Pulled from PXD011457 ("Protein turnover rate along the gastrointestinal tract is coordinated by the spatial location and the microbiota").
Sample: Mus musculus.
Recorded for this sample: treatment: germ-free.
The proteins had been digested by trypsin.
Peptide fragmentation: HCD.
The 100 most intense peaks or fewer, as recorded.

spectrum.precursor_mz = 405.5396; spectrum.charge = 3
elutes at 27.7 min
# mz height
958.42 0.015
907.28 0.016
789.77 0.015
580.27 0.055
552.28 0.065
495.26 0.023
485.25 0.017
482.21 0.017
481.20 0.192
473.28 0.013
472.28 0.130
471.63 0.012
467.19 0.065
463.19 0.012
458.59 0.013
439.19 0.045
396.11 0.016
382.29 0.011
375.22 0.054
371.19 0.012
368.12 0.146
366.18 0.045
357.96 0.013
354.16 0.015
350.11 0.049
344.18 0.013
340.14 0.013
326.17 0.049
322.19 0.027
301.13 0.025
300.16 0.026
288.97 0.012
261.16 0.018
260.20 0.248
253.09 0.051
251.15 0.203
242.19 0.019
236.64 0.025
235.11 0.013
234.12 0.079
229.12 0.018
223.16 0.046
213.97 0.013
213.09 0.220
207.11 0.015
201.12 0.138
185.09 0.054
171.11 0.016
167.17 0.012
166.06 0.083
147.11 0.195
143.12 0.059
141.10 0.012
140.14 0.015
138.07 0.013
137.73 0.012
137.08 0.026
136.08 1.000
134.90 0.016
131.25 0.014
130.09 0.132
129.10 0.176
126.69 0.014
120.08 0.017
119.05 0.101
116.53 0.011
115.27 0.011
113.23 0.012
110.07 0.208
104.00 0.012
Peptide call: IHDDVYPDLK
Confidence: 99%
Modified residues: none; Calculated monoisotopic mass: 1213.5979 Da; Mass error: -0.8 ppm; Matched intensity: 79%; Protein: CAR-like soluble protein (Gm1123, Q1RME4); Location: 205-214; Species: Mus musculus; Precursor neutral mass: 1213.597 Da; Order taken from the database: I1-H2
Identified fragments: 147.11: y1+, 260.20: y2+, 375.22: y3+, 472.28: y4+, 236.64: y4++, 251.15: b2+, 366.18: b3+, 481.20: b4+, 580.27: b5+, 129.10: y1-H2O+, 130.09: y1-NH3+, 242.19: y2-H2O+, 463.19: b4-H2O+, 223.16: a2+, 552.28: a5+, 185.09: int(PD-CO), 201.12: int(DL-CO), 213.09: int(PD), 229.12: int(DL), 253.09: int(HD), 326.17: int(PDL), 368.12: int(HDD), 467.19: int(HDDV), 110.07: immonium H, 136.08: immonium Y, 137.08: immonium Y isotope, 473.28: y4+ isotope, 482.21: b4+ isotope